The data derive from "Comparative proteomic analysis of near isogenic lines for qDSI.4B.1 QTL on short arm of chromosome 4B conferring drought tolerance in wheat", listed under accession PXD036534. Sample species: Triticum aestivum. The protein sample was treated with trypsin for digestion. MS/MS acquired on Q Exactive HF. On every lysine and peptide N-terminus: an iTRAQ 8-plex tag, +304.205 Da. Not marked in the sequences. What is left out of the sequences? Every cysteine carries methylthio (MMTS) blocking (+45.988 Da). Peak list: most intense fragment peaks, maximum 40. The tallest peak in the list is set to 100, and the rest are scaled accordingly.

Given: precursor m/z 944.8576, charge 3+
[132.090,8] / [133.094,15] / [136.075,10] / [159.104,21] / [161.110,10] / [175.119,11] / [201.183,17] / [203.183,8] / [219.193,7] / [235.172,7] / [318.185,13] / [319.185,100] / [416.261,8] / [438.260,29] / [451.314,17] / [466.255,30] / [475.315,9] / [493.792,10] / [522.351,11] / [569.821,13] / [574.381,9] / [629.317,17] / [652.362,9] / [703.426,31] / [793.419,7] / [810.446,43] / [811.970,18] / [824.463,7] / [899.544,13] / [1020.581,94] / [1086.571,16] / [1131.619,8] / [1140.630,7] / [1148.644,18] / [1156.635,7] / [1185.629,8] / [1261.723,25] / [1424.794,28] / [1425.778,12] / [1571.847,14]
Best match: GIVEPVSSTFVNLVNADYTAK
Confidence: 0.90
Mods: only the fixed ones; Mass error: -0.7 ppm; Backbone bonds with an ion: 8 of 20; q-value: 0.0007
Peak identities:
y1: 451.314
y2: 522.351
y7: 1086.571
y8: 1185.629
b2: 475.315
b3: 574.381
b4: 703.426
b6: 899.544
b9-H2O: 1156.635
immonium Y: 136.075